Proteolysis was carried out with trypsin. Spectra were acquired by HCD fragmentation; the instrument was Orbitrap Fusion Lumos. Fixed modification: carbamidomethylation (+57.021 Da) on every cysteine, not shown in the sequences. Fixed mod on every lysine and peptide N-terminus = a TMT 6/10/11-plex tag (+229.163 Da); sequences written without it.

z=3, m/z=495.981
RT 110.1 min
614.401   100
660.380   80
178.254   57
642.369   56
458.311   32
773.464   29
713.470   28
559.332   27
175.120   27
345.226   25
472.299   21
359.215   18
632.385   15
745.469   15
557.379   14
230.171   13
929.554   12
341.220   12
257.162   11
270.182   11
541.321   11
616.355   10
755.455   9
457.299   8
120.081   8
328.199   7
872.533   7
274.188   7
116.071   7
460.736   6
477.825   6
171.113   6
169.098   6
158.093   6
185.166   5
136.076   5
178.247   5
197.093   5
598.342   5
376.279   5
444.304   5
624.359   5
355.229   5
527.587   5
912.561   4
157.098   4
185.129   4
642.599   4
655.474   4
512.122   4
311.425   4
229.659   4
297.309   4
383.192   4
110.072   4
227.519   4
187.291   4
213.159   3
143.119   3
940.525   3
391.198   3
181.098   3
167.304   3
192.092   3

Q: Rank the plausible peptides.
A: ELSTIVGVIAVR
Match confidence: 99%

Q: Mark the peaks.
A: 143.119 is internal AV-CO; 157.098 is internal VG; 158.093 is y1-NH3+; 171.113 is internal AV; 175.120 is y1+; 185.129 is internal IA; 185.166 is internal IV-CO; 213.159 is internal IV; 229.659 is y4++; 230.171 is intact tag; 257.162 is y2-NH3+; 270.182 is internal IVG; 274.188 is y2+; 328.199 is y3-NH3+; 341.220 is internal GVIA; 345.226 is y3+; 359.215 is b1+; 444.304 is a2+; 458.311 is y4+; 472.299 is b2+; 541.321 is b3-H2O+; 557.379 is y5+; 559.332 is b3+; 614.401 is y6+; 632.385 is a4+; 642.369 is b4-H2O+; 660.380 is b4+; 713.470 is y7+; 745.469 is a5+; 755.455 is b5-H2O+; 773.464 is b5+; 872.533 is b6+; 929.554 is b7+

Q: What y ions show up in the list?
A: y1, y2, y3, y4, y5, y6 and y7.